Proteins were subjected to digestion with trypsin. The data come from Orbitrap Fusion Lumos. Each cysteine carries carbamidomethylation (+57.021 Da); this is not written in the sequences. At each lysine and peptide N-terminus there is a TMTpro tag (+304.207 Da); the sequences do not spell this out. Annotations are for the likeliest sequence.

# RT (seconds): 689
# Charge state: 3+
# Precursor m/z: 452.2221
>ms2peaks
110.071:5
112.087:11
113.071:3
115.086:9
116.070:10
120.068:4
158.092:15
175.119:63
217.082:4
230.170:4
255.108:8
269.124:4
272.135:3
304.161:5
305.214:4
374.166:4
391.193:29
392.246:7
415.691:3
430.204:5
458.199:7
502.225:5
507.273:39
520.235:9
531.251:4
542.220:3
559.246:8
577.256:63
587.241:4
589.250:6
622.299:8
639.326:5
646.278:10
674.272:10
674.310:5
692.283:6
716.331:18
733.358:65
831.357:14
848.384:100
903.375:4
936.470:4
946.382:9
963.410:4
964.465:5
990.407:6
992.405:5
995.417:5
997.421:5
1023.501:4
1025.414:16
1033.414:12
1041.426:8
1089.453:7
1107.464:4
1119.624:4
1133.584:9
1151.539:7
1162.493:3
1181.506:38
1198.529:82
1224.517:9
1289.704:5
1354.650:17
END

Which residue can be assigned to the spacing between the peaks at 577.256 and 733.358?
Delta = 156.102; match: arginine (R) (residue mass 156.101).

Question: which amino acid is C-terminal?
Arginine (R).

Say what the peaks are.
mz,ion
175.119,y1
304.161,y2
391.193,y3
520.235,y4
577.256,y5
733.358,y6
848.384,y7
963.410,y8
392.246,b1
507.273,b2
622.299,b3
964.465,b6
158.092,y1-NH3
374.166,y3-NH3
502.225,y4-H2O
559.246,y5-H2O
716.331,y6-NH3
831.357,y7-NH3
415.691,y7-H2O++
946.382,y8-NH3
936.470,a6
1354.650,parent
217.082,int. ES
272.135,int. DR
430.204,int. RGES
458.199,int. DRGE
112.087,imm(R-NH3)
305.214,whole tag

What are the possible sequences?
SDDRGESER 0.99

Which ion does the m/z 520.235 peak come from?
m/z 520.235: y4, the last 4 residues (ESER), charge 1+.

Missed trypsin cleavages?
1 altogether: after R4.